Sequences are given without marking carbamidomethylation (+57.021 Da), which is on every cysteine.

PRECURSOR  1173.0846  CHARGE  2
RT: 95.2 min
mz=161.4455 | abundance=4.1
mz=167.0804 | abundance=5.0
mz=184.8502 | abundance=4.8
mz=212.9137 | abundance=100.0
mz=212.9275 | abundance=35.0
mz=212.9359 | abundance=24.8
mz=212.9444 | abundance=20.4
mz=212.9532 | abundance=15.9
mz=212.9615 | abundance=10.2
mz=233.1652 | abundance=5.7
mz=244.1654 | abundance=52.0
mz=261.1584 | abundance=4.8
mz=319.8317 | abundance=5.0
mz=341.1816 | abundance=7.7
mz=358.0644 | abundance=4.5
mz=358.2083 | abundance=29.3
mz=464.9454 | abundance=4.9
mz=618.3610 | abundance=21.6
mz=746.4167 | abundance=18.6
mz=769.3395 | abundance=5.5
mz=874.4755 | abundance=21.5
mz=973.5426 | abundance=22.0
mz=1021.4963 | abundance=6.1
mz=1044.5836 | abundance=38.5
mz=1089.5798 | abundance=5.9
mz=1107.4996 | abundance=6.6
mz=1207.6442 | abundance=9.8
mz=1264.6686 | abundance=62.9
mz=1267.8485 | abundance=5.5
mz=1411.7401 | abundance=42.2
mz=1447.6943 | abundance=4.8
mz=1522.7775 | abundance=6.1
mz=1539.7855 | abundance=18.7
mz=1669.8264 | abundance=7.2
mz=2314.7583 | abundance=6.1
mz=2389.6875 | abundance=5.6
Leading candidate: IFSGPSSEQFGYAVQQFINPK via the M+1 peak
How sure: 90%
Runners-up: n/a
Modifications: none
Chemical formula: C109H158N26O32
Theoretical neutral mass: 2343.1535 Da
Share of listed intensity explained: 56%
Backbone bonds with an ion: 12 of 20
Protein: Integrin alpha-2 (ITGA2, P17301)
Residues: 39-59
Taxon: Homo sapiens
Precursor neutral mass: 2344.155 Da (M+1 peak)
Residues the ladder does not order: I1-F2, S3-E8, F17-I18, P20-K21
Labelled peaks:
- a2, 233.1652
- y2, 244.1654
- b2, 261.1584
- y3-NH3, 341.1816
- y3, 358.2083
- y5, 618.3610
- y6, 746.4167
- y7, 874.4755
- y8, 973.5426
- y9, 1044.5836
- y10, 1207.6442
- y11, 1264.6686
- y12, 1411.7401
- y13-NH3, 1522.7775
- y13, 1539.7855

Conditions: The origin of the sample is Homo sapiens. Protease: trypsin. Precursors were fragmented using HCD.